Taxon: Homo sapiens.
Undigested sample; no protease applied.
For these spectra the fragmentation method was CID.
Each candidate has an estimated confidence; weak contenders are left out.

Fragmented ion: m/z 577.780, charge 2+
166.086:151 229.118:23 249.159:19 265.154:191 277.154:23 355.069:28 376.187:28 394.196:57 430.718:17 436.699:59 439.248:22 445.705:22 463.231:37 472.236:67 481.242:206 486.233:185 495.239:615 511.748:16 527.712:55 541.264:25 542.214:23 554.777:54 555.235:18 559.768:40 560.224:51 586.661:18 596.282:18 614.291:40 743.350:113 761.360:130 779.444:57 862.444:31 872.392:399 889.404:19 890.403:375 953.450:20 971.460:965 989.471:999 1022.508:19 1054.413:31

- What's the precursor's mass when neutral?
  It comes to 1153.545 Da, via (m/z − 1.00728) × 2.

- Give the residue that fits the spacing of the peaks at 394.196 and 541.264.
  Subtraction gives 147.068, which matches the residue mass of phenylalanine (F) (147.068).

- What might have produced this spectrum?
  1. EYAHLFEVF	0.95

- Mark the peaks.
  y1	166.086
internal-EV	229.118
y2	265.154
y3-H2O	376.187
y3	394.196
b7-H2O++	436.699
b7++	445.705
b8-H2O++	486.233
b8++	495.239
y4	541.264
b5-H2O	596.282
b5	614.291
b6-H2O	743.350
b6	761.360
y7	862.444
b7-H2O	872.392
b7	890.403
b8-H2O	971.460
b8	989.471

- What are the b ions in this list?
  b5, b6, b7 and b8.

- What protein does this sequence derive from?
  Zinc finger protein 317 (ZNF317, Q96PQ6), residues 167 to 175.

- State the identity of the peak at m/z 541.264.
  The signal at m/z 541.264 is annotated y4: the last 4 residues (FEVF), charge 1+.